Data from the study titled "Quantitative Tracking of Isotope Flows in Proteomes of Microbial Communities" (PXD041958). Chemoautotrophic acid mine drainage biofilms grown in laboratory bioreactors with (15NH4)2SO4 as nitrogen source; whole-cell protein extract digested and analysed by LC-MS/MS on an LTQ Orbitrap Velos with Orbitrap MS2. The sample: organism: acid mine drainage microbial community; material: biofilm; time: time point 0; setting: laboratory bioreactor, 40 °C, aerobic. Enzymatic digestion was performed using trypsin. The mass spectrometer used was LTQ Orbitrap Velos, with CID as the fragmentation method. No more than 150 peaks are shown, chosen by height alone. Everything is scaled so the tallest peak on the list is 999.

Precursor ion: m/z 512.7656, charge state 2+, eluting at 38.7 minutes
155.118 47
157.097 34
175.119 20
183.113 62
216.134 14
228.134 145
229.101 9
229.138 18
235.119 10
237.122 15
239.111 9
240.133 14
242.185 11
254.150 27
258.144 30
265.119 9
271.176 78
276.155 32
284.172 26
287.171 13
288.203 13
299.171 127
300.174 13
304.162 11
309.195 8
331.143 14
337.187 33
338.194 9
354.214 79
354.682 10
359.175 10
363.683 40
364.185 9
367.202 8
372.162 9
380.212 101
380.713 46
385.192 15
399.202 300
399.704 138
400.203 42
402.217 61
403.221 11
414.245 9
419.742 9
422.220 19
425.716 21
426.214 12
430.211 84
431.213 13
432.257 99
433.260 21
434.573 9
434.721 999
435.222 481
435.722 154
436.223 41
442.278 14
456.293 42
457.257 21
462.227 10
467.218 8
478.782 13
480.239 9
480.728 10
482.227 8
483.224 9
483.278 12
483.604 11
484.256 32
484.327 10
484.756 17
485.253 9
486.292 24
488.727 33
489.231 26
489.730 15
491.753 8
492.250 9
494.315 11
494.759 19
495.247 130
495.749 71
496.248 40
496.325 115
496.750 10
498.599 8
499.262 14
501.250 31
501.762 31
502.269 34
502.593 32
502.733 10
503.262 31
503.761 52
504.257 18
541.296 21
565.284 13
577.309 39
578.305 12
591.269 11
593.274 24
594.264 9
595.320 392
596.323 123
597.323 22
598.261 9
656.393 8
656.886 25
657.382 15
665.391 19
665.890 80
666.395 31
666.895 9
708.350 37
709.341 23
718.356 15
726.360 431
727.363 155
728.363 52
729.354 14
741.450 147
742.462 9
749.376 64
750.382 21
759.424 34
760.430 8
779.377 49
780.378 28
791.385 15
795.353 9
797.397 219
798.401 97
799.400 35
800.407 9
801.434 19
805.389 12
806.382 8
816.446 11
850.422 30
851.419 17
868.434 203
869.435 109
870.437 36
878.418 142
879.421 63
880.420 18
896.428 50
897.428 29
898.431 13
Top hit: GVAAMYREK
Assignment confidence: 0.99
Alternatives: none in contention
Molecular formula: C44H73N13O13S
Calculated mass: 1023.5172 Da
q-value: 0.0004
Neutral mass: 1023.517 Da
Order taken from the database: none
Peak labels: 157.097 b2, 228.134 b3, 229.138 b3 13C, 258.144 y2-H2O, 271.176 a4, 276.155 y2, 299.171 b4, 300.174 b4 13C, 354.682 y5-H2O^2+, 363.683 y5^2+, 364.185 y5^2+ 13C, 399.202 y6^2+, 399.704 y6^2+ 13C, 400.203 y6^2+ 13C2, 402.217 a5, 403.221 a5 13C, 414.245 y3-H2O, 425.716 y7-H2O^2+, 426.214 y7-H2O^2+ 13C, 430.211 b5, 431.213 b5 13C, 432.257 y3, 433.260 y3 13C, 434.721 y7^2+, 435.222 y7^2+ 13C, 435.722 y7^2+ 13C2, 436.223 y7^2+ 13C3, 484.256 y8^2+, 484.756 y8^2+ 13C, 503.761 p-H2O^2+, 565.284 a6, 577.309 y4-H2O, 593.274 b6, 595.320 y4, 596.323 y4 13C, 597.323 y4 13C2, 708.350 y5-H2O, 726.360 y5, 727.363 y5 13C, 728.363 y5 13C2, 749.376 b7, 750.382 b7 13C, 797.397 y6, 798.401 y6 13C, 799.400 y6 13C2, 800.407 y6 13C3, 850.422 y7-H2O, 851.419 y7-H2O 13C, 868.434 y7, 869.435 y7 13C, 870.437 y7 13C2, 878.418 b8, 879.421 b8 13C, 880.420 b8 13C2